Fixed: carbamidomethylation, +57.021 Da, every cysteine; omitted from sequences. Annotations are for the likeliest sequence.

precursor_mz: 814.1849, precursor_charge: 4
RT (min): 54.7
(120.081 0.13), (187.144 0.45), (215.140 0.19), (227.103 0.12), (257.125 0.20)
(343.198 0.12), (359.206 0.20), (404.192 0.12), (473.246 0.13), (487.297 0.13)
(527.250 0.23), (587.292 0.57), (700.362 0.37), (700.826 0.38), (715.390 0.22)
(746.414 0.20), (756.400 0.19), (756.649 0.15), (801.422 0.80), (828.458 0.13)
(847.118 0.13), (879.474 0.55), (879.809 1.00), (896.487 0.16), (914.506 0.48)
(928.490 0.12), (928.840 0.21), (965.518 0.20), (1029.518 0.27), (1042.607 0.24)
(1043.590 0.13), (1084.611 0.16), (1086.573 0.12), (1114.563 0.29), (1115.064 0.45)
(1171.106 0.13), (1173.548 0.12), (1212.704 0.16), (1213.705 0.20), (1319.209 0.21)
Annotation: 359.206 y3, 473.246 y4, 587.292 y5, 700.362 y6, 801.422 y7, 914.506 y8, 1084.611 y10, 928.490 y26+++, 746.414 b6, 896.487 y8-H2O, 1319.209 y25-H2O++, 343.198 internal-TLQ, 404.192 internal-QQF, 527.250 internal-PGGSID, 120.081 immonium F
Putative IDs:
* KTLQQFPGGSIDLQKEDNGIGILTLNNPSR (confidence 90%)
Mods: none
Chemical formula: C141H233N41O47
Monoisotopic mass: 3252.7103 Da
Precursor mass error: +0.1 ppm
From protein: Ethylmalonyl-CoA decarboxylase (ECHDC1, Q9NTX5)
Position in protein: 45-74

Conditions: Origin (species): Homo sapiens. enzyme=trypsin. Precursors were fragmented using HCD.